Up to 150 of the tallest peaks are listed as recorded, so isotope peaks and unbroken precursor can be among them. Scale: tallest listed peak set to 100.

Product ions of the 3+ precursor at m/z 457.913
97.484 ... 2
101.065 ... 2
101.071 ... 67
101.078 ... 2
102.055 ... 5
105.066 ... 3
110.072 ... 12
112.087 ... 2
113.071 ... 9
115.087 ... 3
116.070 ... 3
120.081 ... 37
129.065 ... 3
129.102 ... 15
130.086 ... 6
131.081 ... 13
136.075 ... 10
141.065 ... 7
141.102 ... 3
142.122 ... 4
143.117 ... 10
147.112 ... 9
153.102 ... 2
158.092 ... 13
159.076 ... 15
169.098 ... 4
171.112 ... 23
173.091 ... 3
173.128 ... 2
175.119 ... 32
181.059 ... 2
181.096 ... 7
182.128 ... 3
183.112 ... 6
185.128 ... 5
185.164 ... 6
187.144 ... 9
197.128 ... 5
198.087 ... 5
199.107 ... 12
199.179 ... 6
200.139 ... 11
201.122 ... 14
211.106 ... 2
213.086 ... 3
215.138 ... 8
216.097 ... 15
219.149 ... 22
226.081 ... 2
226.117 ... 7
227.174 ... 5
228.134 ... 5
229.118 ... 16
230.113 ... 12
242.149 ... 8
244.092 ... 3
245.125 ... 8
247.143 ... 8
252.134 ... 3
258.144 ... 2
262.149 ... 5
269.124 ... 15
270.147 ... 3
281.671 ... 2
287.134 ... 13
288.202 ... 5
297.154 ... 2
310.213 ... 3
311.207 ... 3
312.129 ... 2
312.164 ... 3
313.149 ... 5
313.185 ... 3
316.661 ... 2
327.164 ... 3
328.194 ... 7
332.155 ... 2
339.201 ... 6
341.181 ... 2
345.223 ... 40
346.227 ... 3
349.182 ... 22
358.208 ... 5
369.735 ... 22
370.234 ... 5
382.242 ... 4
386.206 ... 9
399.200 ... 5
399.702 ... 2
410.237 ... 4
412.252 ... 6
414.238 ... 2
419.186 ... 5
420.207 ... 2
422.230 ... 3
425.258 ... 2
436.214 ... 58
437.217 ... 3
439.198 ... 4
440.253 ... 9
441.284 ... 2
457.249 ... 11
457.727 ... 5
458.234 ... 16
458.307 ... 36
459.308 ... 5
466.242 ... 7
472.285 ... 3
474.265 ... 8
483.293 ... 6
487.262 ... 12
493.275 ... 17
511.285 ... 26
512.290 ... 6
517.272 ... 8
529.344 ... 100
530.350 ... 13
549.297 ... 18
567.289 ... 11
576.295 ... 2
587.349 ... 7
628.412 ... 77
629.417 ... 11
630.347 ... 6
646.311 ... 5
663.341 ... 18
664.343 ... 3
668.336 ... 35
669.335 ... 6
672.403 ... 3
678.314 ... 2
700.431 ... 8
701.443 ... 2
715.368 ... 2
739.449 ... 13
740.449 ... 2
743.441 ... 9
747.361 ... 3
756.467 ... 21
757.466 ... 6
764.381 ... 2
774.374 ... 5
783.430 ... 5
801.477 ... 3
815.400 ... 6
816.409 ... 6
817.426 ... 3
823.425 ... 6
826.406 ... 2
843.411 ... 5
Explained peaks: 175.119: y1 +R; 262.149: y2 +S; 349.182: y3 +S; 436.214: y4 +S; 549.297: y5 +L; 663.341: y6 +N; 764.381: y7 +T; 199.107: b2 +TP; 270.147: b3 +A; 327.164: b4 +G; 440.253: b5 +L; 511.285: b6 +A; 823.425: b9 +PTN; 158.092: y1-NH3; 245.125: y2-NH3; 332.155: y3-NH3; 419.186: y4-NH3; 646.311: y6-NH3; 747.361: y7-NH3; 181.096: b2-H2O; 252.134: b3-H2O; 493.275: b6-H2O; 171.112: a2; 242.149: a3; 412.252: a5; 483.293: a6; 226.117: int PAG; 313.149: int PTN; 313.185: int AGLA; 339.201: int PAGL; 410.237: int PAGLA; 112.087: imm(R-NH3); 437.217: y4 isotope; 512.290: b6 isotope; 664.343: y6 isotope
Ranking: {"TPAGLAPTNLSSSR": "confident, 99%"}
Modifications: none
Theoretical neutral mass: 1370.7154 Da
Matched intensity: 25%
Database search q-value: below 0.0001
Observed mass: 1370.717 Da
Stretches of unproven order: T1-P2

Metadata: Sample: Mus musculus. Sample details: strain: Pkd1 flox/flox; Pax8rtTA; TetOCre; material: primary kidney cell culture; extract: anti-Anks3 immunoprecipitate, 75 kDa gel band. enzyme=trypsin. Instrument of acquisition: Q Exactive Plus.